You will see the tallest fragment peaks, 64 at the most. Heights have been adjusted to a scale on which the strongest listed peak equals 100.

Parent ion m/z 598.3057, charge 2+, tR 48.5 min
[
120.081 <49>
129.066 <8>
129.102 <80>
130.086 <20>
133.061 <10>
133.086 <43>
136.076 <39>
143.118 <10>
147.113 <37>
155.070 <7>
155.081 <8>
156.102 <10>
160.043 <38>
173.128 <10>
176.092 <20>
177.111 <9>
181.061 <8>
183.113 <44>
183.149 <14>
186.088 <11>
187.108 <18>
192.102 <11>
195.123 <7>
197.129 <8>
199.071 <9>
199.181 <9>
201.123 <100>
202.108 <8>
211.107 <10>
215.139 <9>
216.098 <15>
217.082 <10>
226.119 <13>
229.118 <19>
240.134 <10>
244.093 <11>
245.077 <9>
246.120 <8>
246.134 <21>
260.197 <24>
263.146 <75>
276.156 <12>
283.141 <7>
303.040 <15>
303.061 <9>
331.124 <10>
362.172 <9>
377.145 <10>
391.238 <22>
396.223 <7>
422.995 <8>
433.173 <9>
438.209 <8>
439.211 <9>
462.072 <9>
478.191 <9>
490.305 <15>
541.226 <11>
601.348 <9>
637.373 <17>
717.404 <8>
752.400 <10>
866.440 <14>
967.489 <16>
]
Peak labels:
  147.11 y1
  260.20 y2
  391.24 y3
  490.31 y4
  637.37 y5
  752.40 y6
  866.44 y7
  967.49 y8
  229.12 b2
  129.10 y1-H2O
  130.09 y1-NH3
  211.11 b2-H2O
  541.23 b5-H2O
  201.12 a2
  331.12 internal TND
  362.17 internal DFV
  377.15 internal NDF
  478.19 internal TNDF
  120.08 immonium F
Best match: EVTNDFVMLK
Confidence: 0.99
Modified residues: none
Share of listed intensity explained: 42%
Bonds covered: 8 of 9
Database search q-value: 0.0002
Protein's organism: Homo sapiens
Specificity: one end was not made by the enzyme

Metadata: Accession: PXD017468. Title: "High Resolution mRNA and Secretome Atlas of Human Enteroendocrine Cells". Origin (species): Homo sapiens. Sample conditions: material: organoid conditioned medium; treatment: forskolin; dose: 10 µM; time: 24 h secretion after 5 days differentiation; extract: 10 kDa filtrate, endogenous peptides. The proteins underwent trypsin digestion. The measurements used Q Exactive HF as the mass spectrometer and HCD for fragmentation.